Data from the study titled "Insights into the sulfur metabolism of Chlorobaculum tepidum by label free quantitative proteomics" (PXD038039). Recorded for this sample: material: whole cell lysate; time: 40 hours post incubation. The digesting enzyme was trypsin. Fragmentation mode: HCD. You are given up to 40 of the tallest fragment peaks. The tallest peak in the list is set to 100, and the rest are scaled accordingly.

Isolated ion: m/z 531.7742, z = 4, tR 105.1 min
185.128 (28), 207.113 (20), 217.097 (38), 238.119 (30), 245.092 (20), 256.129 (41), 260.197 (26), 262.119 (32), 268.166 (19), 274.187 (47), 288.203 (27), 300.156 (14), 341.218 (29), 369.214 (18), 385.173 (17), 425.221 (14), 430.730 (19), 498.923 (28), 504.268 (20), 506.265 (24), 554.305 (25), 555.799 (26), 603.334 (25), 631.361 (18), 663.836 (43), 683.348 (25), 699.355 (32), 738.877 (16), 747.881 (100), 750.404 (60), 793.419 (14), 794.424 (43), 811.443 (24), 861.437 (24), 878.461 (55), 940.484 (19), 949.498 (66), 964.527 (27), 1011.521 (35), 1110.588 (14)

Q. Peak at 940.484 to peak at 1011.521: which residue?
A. gap=71.037; residue=alanine (A); residue mass=71.037

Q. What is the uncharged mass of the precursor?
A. Computed: 2123.068 Da. Method: (m/z − 1.00728) × 4.

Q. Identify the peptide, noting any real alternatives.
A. FNPSAIPASEVAEKEHELR
Est. probability: 0.99
Other contenders: none close

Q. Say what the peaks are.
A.
- 747.881: y13(2+)
- 663.836: y11(2+)
- 256.129: internal-PSA
- 1011.521: y8
- 699.355: y12(2+)
- 262.119: b2
- 238.119: internal-PSA-18
- 498.923: y13(3+)
- 288.203: y2
- 555.799: y9(2+)
- 683.348: y5
- 554.305: y4
- 811.443: y6
- 506.265: y8(2+)
- 245.092: b2-17
- 940.484: y7
- 369.214: internal-PSAI
- 385.173: internal-PASE
- 738.877: y13-18(2+)
- 300.156: internal-EVA
- 1110.588: y9
Likely co-fragmented peptide: IAQFVEDLK (2+), giving b2 185.128, y2 260.197, y4 504.268, y5 603.334, y6 750.404, y7 878.461, y8 949.498